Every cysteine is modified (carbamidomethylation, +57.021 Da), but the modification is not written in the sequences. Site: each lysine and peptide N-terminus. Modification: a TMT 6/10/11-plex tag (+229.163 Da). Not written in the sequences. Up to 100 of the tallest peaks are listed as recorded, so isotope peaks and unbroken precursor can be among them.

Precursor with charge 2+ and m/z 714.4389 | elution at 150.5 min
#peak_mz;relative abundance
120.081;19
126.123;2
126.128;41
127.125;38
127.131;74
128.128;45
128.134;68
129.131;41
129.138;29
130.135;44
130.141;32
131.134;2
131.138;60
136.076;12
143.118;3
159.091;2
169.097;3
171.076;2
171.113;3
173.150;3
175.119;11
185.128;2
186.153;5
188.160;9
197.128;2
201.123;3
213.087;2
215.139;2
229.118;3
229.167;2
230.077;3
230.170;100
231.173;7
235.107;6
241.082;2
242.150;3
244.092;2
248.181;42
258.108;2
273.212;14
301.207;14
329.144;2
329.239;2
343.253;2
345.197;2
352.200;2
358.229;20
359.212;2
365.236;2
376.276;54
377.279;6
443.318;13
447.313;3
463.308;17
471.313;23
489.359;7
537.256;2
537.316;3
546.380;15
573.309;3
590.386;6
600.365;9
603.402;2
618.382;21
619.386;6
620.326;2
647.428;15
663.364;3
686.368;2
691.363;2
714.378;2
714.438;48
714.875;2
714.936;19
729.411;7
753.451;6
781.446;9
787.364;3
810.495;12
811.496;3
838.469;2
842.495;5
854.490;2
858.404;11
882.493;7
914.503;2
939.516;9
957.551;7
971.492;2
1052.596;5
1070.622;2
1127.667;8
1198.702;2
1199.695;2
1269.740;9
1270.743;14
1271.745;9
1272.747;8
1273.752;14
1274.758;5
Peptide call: AGLFYTGIK (very strong, 99%)
Molecular formula: C63[13C]8H112N12[15N]2O16
Explained intensity: 78%
Protein match: Baculoviral IAP repeat-containing protein 1 (NAIP, Q13075)
Location: 302-310
Species: Homo sapiens
Order not fixed by the main ion series: none
Fragment assignments:
* 230.170 = intact tag
* 127.131 = tag reporter
* 128.134 = tag reporter
* 131.138 = tag reporter
* 376.276 = y1
* 714.438 = prec++
* 128.128 = tag reporter
* 130.135 = tag reporter
* 129.131 = tag reporter
* 126.128 = tag reporter
* 127.125 = tag reporter
* 130.141 = tag reporter
* 129.138 = tag reporter
* 471.313 = b3
* 618.382 = b4
* 358.229 = b2
* 120.081 = Imm-F
* 714.936 = prec++ 13C
* 546.380 = y3
* 647.428 = y4
* 273.212 = a1
* 301.207 = b1
* 443.318 = a3
* 810.495 = y5
* 136.076 = Imm-Y
* 600.365 = b4-H2O
* 939.516 = b7
* 781.446 = b5
* 1127.667 = y8
* 882.493 = b6
* 231.173 = intact tag 13C
* 489.359 = y2
* 377.279 = y1 13C
* 753.451 = a5
* 619.386 = b4 13C
* 590.386 = a4
* 1052.596 = b8
* 143.118 = GL-CO internal
* 171.113 = GL internal
* 811.496 = y5 13C
* 131.134 = tag reporter
* 126.123 = tag reporter

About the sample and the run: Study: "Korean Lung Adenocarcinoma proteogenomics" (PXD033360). The sample is from Homo sapiens. Sample details: material: lung tissue; clinical group: never-smoker lung adenocarcinoma without EGFR or ALK alteration; extract: tryptic peptides, high-pH reversed-phase fraction, global proteome; fraction: 5. Digestion enzyme: trypsin. Note that the data were acquired on Q Exactive with HCD fragmentation.